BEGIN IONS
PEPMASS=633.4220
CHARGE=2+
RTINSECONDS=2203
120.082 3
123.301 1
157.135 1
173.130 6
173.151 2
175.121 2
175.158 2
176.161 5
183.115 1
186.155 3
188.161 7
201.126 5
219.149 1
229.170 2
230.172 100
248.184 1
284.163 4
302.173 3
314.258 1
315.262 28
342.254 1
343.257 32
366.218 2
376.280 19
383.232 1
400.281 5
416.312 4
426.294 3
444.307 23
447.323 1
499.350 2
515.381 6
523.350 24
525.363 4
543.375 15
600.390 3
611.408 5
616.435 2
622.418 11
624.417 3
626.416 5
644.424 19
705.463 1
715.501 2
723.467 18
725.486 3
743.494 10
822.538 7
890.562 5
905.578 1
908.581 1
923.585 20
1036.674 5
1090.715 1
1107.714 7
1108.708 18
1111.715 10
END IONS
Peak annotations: {"y1": 376.280, "y2": 523.350, "y3": 622.418, "y4": 723.467, "y5": 822.538, "y6": 923.585, "b1": 343.257, "b2": 444.307, "b3": 543.375, "b4": 644.424, "b5": 743.494, "b6": 890.562, "y4-H2O": 705.463, "y6-H2O": 905.578, "b2-H2O": 426.294, "b3-H2O": 525.363, "b4-H2O": 626.416, "b5-H2O": 725.486, "a1": 315.262, "a2": 416.312, "a3": 515.381, "a5": 715.501, "p-H2O++": 624.417, "int(TV-CO)": 173.130, "int(TV-H2O)": 183.115, "int(TV)": 201.126, "int(TVT-H2O)": 284.163, "int(TVT)": 302.173, "immonium F": 120.082, "intact tag": 230.172}
Candidate peptides:
1) [TMT6plex]-LTVTVFK[TMT6plex]	0.50
2) [TMT6plex]-ITVTVFK[TMT6plex]	0.50
These differ only by I and L, which have the same mass.
Observed mass: 1264.829 Da

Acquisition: Digestion protease: trypsin. Fragmentation | HCD.